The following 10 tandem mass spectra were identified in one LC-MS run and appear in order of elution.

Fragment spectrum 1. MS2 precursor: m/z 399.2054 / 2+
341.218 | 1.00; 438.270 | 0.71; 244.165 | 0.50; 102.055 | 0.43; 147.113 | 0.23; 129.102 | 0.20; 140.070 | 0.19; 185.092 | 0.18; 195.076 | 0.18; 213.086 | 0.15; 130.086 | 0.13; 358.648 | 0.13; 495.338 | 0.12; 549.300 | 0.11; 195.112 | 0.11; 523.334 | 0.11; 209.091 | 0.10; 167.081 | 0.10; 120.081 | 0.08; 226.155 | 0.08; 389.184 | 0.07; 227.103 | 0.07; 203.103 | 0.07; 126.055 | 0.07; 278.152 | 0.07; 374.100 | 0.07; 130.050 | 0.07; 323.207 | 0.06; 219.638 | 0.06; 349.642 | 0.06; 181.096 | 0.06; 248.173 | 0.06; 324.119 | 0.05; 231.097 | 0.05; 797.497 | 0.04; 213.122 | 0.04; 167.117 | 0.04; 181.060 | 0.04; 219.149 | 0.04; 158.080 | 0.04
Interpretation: ETEPPPK
Confidence: 99%
Marked peaks:
mz,ion
102.055,a1
129.102,y1-18
130.086,y1-17
147.113,y1
167.117,PP-28 internal
195.112,PP internal
203.103,a2
209.091,EP-18 internal
213.086,b2-18
219.638,y4^2
226.155,y2-18
227.103,EP internal
231.097,b2
244.165,y2
323.207,y3-18
341.218,y3
438.270,y4
549.300,y5-18

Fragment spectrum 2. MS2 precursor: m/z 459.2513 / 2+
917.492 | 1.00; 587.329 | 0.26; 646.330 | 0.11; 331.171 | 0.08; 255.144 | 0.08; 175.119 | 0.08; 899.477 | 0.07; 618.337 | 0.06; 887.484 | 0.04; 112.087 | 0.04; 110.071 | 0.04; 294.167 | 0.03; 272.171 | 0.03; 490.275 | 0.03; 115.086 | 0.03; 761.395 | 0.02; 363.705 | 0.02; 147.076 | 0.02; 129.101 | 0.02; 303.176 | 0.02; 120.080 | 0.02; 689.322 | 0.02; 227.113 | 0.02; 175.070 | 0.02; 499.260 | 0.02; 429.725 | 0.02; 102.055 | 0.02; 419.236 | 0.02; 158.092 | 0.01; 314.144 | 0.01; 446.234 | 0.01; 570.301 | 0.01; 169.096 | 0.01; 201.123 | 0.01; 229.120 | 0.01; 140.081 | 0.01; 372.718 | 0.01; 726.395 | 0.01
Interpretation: SSRPAFPR
Confidence: 99%
Marked peaks:
mz,ion
112.087,immonium R-17
120.080,immonium F
147.076,a2
158.092,y1-17
175.070,b2
175.119,y1
255.144,y2-17
272.171,y2
294.167,y5^2
303.176,a3
314.144,b3-17
331.171,b3
363.705,y6-17^2
419.236,y3
490.275,y4
499.260,b5
570.301,y5-17
587.329,y5
618.337,a6
646.330,b6
726.395,y6-17
917.492,precursor

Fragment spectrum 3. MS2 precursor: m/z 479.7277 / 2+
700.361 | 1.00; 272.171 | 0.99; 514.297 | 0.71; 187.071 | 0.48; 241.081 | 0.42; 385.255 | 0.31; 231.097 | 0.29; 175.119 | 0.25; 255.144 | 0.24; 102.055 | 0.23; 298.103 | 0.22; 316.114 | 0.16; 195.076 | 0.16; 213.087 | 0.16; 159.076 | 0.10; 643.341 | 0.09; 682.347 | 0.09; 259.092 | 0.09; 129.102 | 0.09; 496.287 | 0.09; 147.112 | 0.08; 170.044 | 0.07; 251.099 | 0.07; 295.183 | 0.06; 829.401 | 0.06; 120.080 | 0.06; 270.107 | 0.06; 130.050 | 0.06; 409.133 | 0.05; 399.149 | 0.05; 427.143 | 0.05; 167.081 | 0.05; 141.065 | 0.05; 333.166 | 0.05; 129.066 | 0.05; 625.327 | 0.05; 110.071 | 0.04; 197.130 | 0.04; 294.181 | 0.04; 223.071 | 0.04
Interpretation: EEGEEIPR
Confidence: 99%
Marked peaks:
mz,ion
102.055,a1
159.076,EG-28 internal
175.119,y1
187.071,EG internal
231.097,a2
241.081,b2-18
255.144,y2-17
259.092,b2
272.171,y2
298.103,b3-18
316.114,b3
385.255,y3
427.143,b4-18
496.287,y4-18
514.297,y4
625.327,y5-18
643.341,y5
682.347,y6-18
700.361,y6
829.401,y7

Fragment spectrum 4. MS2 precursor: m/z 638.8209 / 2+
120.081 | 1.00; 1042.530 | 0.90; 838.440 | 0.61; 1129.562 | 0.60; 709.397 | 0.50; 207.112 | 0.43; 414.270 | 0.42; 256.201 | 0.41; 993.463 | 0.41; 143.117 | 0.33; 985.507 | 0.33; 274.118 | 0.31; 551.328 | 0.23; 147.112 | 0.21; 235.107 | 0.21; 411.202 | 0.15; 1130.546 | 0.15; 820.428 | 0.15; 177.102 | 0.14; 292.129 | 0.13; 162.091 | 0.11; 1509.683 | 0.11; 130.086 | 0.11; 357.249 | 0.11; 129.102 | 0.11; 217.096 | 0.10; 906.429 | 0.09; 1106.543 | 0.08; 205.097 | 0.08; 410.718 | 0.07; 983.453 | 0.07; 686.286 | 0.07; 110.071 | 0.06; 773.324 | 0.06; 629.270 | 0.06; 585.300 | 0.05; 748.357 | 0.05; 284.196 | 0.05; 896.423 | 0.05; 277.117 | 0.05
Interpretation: FSGFEASHGPIK
Confidence: 99%
Marked peaks:
mz,ion
110.071,immonium H
120.081,immonium F
129.102,y1-18
130.086,y1-17
147.112,y1
177.102,GF-28 internal
205.097,GF internal
207.112,a2
217.096,b2-18
235.107,b2
274.118,b3-18
277.117,FE internal
292.129,b3
357.249,y3
410.718,y8-18^2
414.270,y4
551.328,y5
709.397,y7
820.428,y8-18
838.440,y8
985.507,y9
1042.530,y10
1129.562,y11

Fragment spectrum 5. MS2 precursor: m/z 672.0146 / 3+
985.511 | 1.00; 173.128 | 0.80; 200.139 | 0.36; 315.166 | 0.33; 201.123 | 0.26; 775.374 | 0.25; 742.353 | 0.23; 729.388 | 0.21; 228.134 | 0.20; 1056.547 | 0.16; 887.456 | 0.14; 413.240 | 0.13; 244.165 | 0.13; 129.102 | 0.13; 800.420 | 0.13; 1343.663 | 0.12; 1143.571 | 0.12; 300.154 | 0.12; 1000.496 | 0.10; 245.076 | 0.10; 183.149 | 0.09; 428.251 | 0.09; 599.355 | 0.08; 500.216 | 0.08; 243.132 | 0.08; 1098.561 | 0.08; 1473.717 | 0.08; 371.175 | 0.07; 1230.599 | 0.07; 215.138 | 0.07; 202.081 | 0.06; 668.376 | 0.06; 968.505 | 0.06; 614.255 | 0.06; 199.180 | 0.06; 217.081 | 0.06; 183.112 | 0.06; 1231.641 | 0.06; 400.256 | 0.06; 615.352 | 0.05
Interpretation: SLNIIENSSAPIC[Carbamidomethyl]ENKPK
Confidence: 99%
Marked peaks:
mz,ion
129.102,y1-18
173.128,a2
183.112,b2-18
200.139,LN-28 internal
201.123,b2
202.081,NS internal
215.138,IE-28 internal
228.134,LN internal
243.132,IE internal
244.165,y2
315.166,b3
371.175,PIC[Carbamidomethyl] internal
400.256,a4
428.251,b4
500.216,PIC[Carbamidomethyl]E internal
614.255,PIC[Carbamidomethyl]EN internal
742.353,PIC[Carbamidomethyl]ENK internal
775.374,y6
985.511,y8
1056.547,y9
1143.571,y10

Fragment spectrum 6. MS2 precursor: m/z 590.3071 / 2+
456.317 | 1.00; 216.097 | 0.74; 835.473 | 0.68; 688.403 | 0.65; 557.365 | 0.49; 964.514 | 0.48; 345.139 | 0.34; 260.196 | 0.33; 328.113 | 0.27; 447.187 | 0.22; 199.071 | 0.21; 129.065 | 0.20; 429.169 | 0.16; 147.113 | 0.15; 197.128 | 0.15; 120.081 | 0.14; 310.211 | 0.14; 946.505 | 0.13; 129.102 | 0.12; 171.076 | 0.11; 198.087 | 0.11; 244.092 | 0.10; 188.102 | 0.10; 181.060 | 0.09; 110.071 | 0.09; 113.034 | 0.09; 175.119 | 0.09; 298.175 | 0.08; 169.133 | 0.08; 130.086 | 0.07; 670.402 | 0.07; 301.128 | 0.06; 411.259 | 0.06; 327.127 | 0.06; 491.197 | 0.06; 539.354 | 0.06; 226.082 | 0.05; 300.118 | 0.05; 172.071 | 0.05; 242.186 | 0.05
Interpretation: TNEFMTPVLK
Confidence: 99%
Marked peaks:
mz,ion
120.081,immonium F
129.102,y1-18
130.086,y1-17
147.113,y1
169.133,PV-28 internal
188.102,a2
197.128,PV internal
198.087,b2-18
199.071,b2-17
216.097,b2
226.082,NE-18 internal
242.186,y2-18
244.092,NE internal
260.196,y2
298.175,TPV internal
310.211,PVL internal
327.127,b3-18
328.113,b3-17
345.139,b3
411.259,TPVL internal
456.317,y4
539.354,y5-18
557.365,y5
688.403,y6
835.473,y7
946.505,y8-18
964.514,y8

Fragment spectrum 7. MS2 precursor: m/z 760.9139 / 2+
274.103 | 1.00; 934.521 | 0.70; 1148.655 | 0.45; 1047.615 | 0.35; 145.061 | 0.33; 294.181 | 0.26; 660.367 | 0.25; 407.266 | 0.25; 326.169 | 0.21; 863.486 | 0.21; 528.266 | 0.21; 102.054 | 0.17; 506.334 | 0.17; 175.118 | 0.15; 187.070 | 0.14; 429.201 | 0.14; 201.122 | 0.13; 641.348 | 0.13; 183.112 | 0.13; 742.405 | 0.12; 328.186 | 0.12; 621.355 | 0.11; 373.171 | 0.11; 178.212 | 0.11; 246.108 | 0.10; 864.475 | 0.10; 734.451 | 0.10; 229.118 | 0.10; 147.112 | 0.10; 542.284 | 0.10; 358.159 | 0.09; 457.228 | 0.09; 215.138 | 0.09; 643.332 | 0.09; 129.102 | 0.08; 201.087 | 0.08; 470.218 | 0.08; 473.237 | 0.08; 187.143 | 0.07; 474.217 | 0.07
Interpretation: SGEVTLAEIDVIFK
Confidence: 99%
Marked peaks:
mz,ion
102.054,immonium E
129.102,y1-18
145.061,b2
147.112,y1
183.112,VT-18 internal
187.070,GE internal
187.143,TL-28 internal
201.087,AE internal
201.122,VT internal
215.138,TL internal
229.118,EV internal
246.108,a3
274.103,b3
294.181,y2
328.186,IDV internal
358.159,EID internal
373.171,b4
407.266,y3
457.228,EIDV internal
474.217,b5
506.334,y4
621.355,y5
734.451,y6
863.486,y7
934.521,y8
1047.615,y9
1148.655,y10

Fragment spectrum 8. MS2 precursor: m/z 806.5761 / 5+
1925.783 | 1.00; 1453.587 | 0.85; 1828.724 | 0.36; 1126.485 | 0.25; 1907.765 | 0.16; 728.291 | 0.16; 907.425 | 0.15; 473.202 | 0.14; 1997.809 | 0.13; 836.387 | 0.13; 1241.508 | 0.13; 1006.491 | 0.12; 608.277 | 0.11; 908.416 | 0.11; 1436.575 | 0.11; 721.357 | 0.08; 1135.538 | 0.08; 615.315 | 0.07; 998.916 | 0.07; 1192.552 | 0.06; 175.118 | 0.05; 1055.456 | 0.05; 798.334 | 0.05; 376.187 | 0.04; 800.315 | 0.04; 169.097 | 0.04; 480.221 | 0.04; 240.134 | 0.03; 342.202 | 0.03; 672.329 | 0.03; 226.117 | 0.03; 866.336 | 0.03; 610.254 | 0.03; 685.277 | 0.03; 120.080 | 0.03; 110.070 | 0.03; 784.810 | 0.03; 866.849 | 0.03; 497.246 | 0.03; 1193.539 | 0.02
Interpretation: DNLHQIDAVEGPAAFLDILAPPYDPDDGRDC[Carbamidomethyl]HYYR
Confidence: 99%
Marked peaks:
mz,ion
110.070,immonium H
120.080,immonium F
169.097,PA internal
175.118,y1
226.117,GPA internal
240.134,PAA internal
342.202,LDI internal
376.187,FLD internal
473.202,PPYD internal
480.221,b4
608.277,b5
610.254,y14^3
615.315,PAAFLD internal
685.277,PPYDPD internal
721.357,b6
784.810,y12^2
798.334,y5
836.387,b7
866.336,y13^2
907.425,b8
998.916,y16^2
1006.491,b9
1055.456,y17^2
1126.485,y8
1135.538,b10
1192.552,b11
1241.508,y9
1436.575,y11-17
1453.587,y11
1828.724,y14
1907.765,y15-18
1925.783,y15

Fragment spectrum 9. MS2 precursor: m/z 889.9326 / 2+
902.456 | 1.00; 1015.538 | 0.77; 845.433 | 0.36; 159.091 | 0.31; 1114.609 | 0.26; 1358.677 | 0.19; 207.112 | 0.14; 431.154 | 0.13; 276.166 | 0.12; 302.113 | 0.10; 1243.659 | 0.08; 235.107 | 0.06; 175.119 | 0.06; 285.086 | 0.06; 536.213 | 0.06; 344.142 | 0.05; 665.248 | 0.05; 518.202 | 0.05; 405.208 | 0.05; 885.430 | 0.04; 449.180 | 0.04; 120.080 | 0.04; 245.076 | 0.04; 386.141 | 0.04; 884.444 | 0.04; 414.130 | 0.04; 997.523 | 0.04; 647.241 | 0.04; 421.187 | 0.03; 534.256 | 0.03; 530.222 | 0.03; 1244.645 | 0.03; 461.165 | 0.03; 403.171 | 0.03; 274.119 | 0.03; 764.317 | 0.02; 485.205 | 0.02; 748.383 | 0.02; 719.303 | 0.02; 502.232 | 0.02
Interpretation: SFWDEVLGPTLEETR
Confidence: 99%
Marked peaks:
mz,ion
120.080,immonium F
159.091,immonium W
175.119,y1
207.112,a2
235.107,b2
245.076,DE internal
274.119,WD-28 internal
276.166,y2
302.113,WD internal
344.142,DEV internal
403.171,b3-18
405.208,y3
421.187,b3
431.154,WDE internal
449.180,FWD internal
518.202,b4-18
530.222,WDEV internal
534.256,y4
536.213,b4
647.241,b5-18
665.248,b5
748.383,y6
764.317,b6
845.433,y7
884.444,y8-18
885.430,y8-17
902.456,y8
997.523,y9-18
1015.538,y9
1114.609,y10
1243.659,y11
1358.677,y12

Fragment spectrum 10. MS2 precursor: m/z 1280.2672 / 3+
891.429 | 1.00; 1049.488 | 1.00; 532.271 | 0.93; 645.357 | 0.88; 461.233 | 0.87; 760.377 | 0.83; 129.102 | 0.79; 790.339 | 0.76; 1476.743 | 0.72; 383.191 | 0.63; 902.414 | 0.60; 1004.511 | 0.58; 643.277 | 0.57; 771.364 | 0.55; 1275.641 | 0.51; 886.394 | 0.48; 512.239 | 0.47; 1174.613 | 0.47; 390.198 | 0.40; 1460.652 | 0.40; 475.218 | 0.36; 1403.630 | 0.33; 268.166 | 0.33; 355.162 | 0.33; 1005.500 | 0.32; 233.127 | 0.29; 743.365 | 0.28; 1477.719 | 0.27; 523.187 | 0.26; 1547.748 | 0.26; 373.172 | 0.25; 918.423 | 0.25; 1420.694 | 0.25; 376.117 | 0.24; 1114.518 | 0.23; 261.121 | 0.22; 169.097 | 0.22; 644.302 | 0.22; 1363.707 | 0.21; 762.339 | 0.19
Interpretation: MKPAVDEMFPEGAGPYVDLDEAGGSTGLLMDLAANEK
Confidence: 90%
Marked peaks:
mz,ion
129.102,y1-18
169.097,PA internal
233.127,PY-28 internal
261.121,PY internal
268.166,PAV internal
355.162,PEGA internal
373.172,y3-17
376.117,DEM internal
383.191,PAVD internal
390.198,y3
461.233,y4
475.218,PYVD internal
523.187,DEMF internal
532.271,y5
643.277,PAVDEM internal
645.357,y6
743.365,y7-17
760.377,y7
771.364,b7
891.429,y8
902.414,b8
1004.511,y9
1049.488,b9
1174.613,y11
1275.641,y12
1403.630,b13
1460.652,b14
1476.743,y15
1547.748,y16

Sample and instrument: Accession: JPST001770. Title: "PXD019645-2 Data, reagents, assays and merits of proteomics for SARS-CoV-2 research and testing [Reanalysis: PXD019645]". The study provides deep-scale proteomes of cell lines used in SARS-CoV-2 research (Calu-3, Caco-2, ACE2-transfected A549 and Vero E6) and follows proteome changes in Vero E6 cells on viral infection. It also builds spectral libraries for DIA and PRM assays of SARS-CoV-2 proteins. Protease for the digest: trypsin. Instrument: Orbitrap Fusion Lumos.